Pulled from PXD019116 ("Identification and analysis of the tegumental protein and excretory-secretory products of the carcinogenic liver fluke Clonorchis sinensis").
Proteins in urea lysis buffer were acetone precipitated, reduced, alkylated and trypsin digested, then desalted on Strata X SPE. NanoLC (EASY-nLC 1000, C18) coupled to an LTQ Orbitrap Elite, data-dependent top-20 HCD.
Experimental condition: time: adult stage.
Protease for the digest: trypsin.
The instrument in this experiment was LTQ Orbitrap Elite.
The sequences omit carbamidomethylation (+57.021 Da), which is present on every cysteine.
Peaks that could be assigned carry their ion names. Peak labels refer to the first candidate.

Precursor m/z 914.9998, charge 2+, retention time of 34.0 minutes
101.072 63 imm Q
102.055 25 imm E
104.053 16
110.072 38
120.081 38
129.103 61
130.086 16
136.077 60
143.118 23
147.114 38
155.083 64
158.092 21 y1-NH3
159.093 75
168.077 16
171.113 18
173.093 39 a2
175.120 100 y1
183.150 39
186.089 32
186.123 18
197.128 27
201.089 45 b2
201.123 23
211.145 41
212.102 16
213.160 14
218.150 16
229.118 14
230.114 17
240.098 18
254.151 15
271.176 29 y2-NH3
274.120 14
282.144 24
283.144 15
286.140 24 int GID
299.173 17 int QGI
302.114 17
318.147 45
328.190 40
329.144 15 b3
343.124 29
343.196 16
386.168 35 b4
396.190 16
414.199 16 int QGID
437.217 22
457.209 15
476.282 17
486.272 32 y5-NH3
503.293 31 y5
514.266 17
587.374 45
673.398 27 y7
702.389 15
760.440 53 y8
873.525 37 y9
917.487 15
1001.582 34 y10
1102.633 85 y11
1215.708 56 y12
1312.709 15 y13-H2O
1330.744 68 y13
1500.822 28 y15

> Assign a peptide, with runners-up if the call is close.
1. AEQGIDITQLSGLGTGIR, 99%

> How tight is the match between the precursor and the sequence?
Using the theoretical m/z of 914.9918, one obtains an error of +8.7 ppm.